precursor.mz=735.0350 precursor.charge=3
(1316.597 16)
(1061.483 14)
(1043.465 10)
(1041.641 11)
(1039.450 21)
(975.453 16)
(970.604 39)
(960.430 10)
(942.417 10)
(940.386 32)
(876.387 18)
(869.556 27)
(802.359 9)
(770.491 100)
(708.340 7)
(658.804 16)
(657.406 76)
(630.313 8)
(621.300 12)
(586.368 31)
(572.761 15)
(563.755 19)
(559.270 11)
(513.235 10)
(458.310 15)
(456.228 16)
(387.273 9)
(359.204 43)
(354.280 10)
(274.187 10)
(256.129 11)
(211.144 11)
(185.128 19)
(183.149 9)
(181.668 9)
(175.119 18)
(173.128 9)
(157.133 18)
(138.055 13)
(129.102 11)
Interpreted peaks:
175.12 y1
359.20 y3
621.30 y5
940.39 y8
1039.45 y9
185.13 b2
876.39 y8-CH4SO
975.45 y9-CH4SO
157.13 a2
456.23 internal PIMN
Top candidate: ALLPIMNPGGSIVGM[+15.9949]DFDPSR
Est. probability: 90%
Alternative assignments: none in contention
PTMs: oxidation on M15
Taxon: Mycobacterium tuberculosis
Precursor neutral mass: 2202.083 Da
Stretches of unproven order: A1-L2, L3-I12, G14-D16, F17-D18, P19-S20
Further peaks fit a co-eluting peptide: KTDDVAGDGTTTATVLAQALVR (3+), giving y2 274.19, y3 387.27, y4 458.31, b5 559.27, y5 586.37, b6 630.31, y6 657.41, y7 770.49, b8 802.36, y8 869.56, b10 960.43, y9 970.60, y10 1041.64

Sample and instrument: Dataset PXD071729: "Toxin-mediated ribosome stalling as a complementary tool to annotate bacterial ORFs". The biological material was derived from Mycobacterium tuberculosis H37Rv. The protein sample was treated with trypsin for digestion. Instrument | Orbitrap Eclipse.